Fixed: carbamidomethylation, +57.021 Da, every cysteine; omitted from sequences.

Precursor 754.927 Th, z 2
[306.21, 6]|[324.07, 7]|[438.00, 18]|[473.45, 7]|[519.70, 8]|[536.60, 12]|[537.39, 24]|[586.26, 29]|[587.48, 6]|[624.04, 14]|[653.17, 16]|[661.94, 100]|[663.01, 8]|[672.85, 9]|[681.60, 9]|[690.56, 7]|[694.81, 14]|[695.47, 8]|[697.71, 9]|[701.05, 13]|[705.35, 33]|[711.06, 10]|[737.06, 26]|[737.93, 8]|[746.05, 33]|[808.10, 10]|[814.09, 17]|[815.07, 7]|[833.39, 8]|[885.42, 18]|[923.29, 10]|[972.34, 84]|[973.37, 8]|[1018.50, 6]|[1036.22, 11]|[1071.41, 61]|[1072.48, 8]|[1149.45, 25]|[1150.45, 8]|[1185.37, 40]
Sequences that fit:
1. VSHNVSALDLLNVK (confidence 0.99)
PTMs: none
Matched intensity: 76%
Bonds covered: 11 of 13
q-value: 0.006
Protein: Aldehyde-alcohol dehydrogenase (C8U37_1337, A0A2T5I843)
Position in protein: 439-452
Measured neutral mass: 1507.839 Da
Order not shown by the fragments: N12-K14
Labelled peaks: 324.07 [b3], 438.00 [b4], 536.60 [y10 2+], 586.26 [y5], 624.04 [b6], 661.94 [y12 2+], 701.05 [y6], 705.35 [y13 2+], 746.05 [prec-H2O 2+], 808.10 [b8], 814.09 [y7], 815.07 [y7 isotope], 885.42 [y8], 923.29 [b9], 972.34 [y9], 973.37 [y9 isotope], 1018.50 [b10-H2O], 1036.22 [b10], 1071.41 [y10], 1072.48 [y10 isotope], 1149.45 [b11], 1150.45 [b11 isotope], 1185.37 [y11]

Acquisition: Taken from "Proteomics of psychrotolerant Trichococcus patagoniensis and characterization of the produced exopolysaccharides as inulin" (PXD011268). Biological source: Trichococcus patagoniensis. The sample was digested using trypsin. Data were collected with CID fragmentation on LTQ Orbitrap. Fragment m/z values are accurate only to about 0.5.